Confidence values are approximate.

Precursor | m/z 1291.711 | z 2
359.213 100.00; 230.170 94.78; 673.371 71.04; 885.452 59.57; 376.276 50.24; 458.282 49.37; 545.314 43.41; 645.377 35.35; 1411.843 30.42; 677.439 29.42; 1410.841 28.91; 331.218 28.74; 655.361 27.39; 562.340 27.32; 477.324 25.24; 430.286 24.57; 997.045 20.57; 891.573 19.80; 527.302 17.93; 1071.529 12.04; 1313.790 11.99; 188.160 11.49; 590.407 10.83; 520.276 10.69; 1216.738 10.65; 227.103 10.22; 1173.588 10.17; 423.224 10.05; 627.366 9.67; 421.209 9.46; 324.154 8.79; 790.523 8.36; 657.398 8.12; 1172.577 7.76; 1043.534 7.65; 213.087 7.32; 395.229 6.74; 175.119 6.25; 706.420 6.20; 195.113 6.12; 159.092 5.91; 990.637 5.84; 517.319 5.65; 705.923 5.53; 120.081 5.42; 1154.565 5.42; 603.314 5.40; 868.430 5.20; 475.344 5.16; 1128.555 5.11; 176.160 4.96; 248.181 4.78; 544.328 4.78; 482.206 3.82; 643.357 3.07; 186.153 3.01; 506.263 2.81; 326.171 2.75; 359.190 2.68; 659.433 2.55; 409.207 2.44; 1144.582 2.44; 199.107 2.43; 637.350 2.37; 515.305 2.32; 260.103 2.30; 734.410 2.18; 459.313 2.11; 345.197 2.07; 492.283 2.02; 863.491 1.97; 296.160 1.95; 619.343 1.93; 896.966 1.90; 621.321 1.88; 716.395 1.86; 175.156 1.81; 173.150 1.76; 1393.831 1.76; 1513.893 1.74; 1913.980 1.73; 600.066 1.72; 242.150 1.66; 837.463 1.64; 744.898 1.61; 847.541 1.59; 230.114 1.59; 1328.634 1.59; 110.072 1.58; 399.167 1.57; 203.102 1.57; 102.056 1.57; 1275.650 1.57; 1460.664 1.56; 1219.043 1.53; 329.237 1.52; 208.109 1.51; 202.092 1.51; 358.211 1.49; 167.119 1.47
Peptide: [+229.1629]-EVSQPDWTPPPEVTLSLTK[+229.1629] (prob. 0.99)
Chemical formula: C112[13C]8H190N24[15N]2O36
Explained intensity: 83%
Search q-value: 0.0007
Protein: Protein disulfide-isomerase A4 (Pdia4, P08003)
Protein positions: 159-177
Protein's organism: Mus musculus
Measured neutral mass: 2581.407 Da
Peaks accounted for:
376.276  y1
477.324  y2
590.407  y3
677.439  y4
790.523  y5
891.573  y6
990.637  y7
1216.738  y9
1313.790  y10
657.398  y10^2+
1410.841  y11
705.923  y11^2+
359.213  b1
458.282  b2
545.314  b3
673.371  b4
885.452  b6
1071.529  b7
1172.577  b8
459.313  y2-H2O
659.433  y4-H2O
527.302  b3-H2O
655.361  b4-H2O
868.430  b6-NH3
1154.565  b8-H2O
331.218  a1
430.286  a2
517.319  a3
645.377  a4
1043.534  a7
1144.582  a8
167.119  int PP-CO
195.113  int PP
199.107  int TP
213.087  int PD
227.103  int PE
296.160  int TPP
324.154  int PPE
326.171  int PEV
399.167  int PDW
421.209  int PPPE
423.224  int PPEV
520.276  int PPPEV
621.321  int PPPEVT
102.056  immonium E
159.092  immonium W
230.170  whole tag
706.420  y11^2+ iso1
1173.588  b8 iso1
1411.843  y11 iso1

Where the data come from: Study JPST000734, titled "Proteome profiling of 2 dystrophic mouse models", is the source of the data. The sample comes from Mus musculus. Protease used: trypsin. Instrument: Q Exactive, HCD.